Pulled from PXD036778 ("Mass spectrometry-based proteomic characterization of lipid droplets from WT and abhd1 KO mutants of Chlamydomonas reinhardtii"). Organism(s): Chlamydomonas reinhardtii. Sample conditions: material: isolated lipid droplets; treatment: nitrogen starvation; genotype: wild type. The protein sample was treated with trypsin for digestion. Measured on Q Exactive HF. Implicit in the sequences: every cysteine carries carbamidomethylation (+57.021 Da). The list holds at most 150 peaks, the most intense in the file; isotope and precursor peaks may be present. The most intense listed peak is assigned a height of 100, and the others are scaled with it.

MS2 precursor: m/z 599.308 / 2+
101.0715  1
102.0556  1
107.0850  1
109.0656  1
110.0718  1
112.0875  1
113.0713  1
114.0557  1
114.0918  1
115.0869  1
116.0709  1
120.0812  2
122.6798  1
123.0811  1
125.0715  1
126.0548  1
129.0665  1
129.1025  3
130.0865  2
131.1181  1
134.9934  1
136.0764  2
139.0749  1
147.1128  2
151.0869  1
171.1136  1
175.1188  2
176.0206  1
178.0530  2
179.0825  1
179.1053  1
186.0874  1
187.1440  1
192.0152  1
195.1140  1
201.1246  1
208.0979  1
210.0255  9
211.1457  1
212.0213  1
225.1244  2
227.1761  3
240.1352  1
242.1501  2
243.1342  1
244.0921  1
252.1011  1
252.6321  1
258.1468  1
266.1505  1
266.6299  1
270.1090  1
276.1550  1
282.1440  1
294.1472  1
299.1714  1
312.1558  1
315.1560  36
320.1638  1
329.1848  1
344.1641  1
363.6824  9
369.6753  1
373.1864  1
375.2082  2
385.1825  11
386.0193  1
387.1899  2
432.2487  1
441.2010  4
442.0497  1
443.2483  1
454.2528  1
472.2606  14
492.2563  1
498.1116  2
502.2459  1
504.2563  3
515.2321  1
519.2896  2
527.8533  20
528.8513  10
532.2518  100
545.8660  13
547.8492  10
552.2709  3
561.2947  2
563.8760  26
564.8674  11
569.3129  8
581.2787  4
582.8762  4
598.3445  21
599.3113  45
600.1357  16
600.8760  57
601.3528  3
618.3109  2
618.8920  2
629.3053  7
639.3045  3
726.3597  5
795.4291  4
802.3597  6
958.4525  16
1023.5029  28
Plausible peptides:
- [Acetyl]-ADRFPPPPMK: 99%
PTMs: acetylation on the N-terminus
Theoretical neutral mass: 1196.6012 Da
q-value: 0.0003
Source protein: NADH dehydrogenase [ubiquinone] 1 beta subcomplex subunit 7 (CHLRE_06g278188v5, Q6UKY7)
Protein positions: 2-11
Organism: Chlamydomonas reinhardtii
Labelled peaks:
ion	m/z
imm(R-NH3)	112.0875
b1	114.0557
imm(F)	120.0812
y1-H2O	129.1025
y1-NH3	130.0865
y1	147.1128
internal PP	195.1140
b5++	315.1560
b6++	363.6824
y3	375.2082
b3	385.1825
y4	472.2606
a4	504.2563
b4	532.2518
y5	569.3129
parent++	599.3113
b5	629.3053
b6	726.3597